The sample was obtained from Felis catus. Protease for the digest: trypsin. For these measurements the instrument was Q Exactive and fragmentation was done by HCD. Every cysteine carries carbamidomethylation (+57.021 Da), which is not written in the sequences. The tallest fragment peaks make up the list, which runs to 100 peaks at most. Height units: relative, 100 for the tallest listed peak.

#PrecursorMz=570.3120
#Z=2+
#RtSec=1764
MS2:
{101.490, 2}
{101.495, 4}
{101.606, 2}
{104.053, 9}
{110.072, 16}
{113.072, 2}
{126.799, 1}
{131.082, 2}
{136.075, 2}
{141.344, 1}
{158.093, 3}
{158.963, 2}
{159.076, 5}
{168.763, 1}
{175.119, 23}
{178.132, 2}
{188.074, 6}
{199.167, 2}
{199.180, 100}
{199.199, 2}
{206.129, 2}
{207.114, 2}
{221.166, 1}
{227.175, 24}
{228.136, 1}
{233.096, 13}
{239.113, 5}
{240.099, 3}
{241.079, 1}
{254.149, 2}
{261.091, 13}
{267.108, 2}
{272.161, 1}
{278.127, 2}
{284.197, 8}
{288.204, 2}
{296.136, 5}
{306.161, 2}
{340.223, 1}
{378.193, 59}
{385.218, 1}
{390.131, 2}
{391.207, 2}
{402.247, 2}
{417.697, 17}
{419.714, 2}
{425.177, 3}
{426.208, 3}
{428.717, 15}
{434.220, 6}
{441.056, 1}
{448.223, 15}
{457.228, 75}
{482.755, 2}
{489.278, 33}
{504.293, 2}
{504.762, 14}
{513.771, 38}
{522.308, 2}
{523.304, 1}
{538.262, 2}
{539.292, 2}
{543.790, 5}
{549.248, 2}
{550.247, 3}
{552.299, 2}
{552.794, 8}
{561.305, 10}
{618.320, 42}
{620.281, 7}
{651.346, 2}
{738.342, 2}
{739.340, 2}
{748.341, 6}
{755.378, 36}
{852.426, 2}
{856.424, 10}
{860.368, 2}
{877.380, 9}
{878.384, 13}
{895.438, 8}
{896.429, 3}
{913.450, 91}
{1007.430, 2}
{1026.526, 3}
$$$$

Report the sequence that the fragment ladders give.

The 2+ precursor ion, m/z 570.3120, has neutral mass 1138.609 Da.

Starting from water plus a proton (19.018), the y series reads from the C-terminus:
y1 175.119: +156.101 = R
y2 288.204: +113.085 = L/I
y3 402.247: +114.043 = N
y4 489.278: +87.031 = S
y5 618.320: +129.042 = E
y6 755.378: +137.058 = H
y7 856.424: +101.046 = T
y8 913.450: +57.026 = G
y9 1026.526: +113.076 = L/I
From the final y ion to the full peptide (MH+): 113.09 = L/I

b series, N-terminal end first, starting from the mass of a proton (1.007):
b2 227.175: +226.168 = a mass that would fit L/I + L/I
b3 284.197: +57.022 = G
b5 522.308: +238.111 = a gap that fits H + T (order open)
b6 651.346: +129.038 = E
b8 852.426: +201.080 = a gap that fits N + S (order open)
How far from the last b ion to MH+ minus water? 269.18 = a gap that fits L/I + R (order open)

The matched peptide is LIGTHESNIR, calculated mass 1138.609 Da. The ladders do not distinguish L from I.

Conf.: almost certain, 99%
Assigned peaks: 110.07: imm(H), 131.08: int GT-CO, 158.09: y_1-NH3, 159.08: int GT, 175.12: y_1, 199.18: a_2, 227.18: b_2, 228.14: int NI, 239.11: int TH, 254.15: int IGT-H2O, 267.11: int HE, 272.16: int IGT, 278.13: int GTH-H2O, 284.20: b_3, 288.20: y_2, 296.14: int GTH, 378.19: y_6++, 385.22: y_3-NH3, 402.25: y_3, 419.71: y_7-H2O++, 425.18: int GTHE, 428.72: y_7++, 448.22: y_8-H2O++, 457.23: y_8++, 489.28: y_4, 504.29: b_5-H2O, 504.76: y_9-H2O++, 513.77: y_9++, 522.31: b_5, 561.31: p-H2O++, 618.32: y_5, 651.35: b_6, 755.38: y_6, 852.43: b_8, 856.42: y_7, 895.44: y_8-H2O, 896.43: y_8-NH3, 913.45: y_8, 1026.53: y_9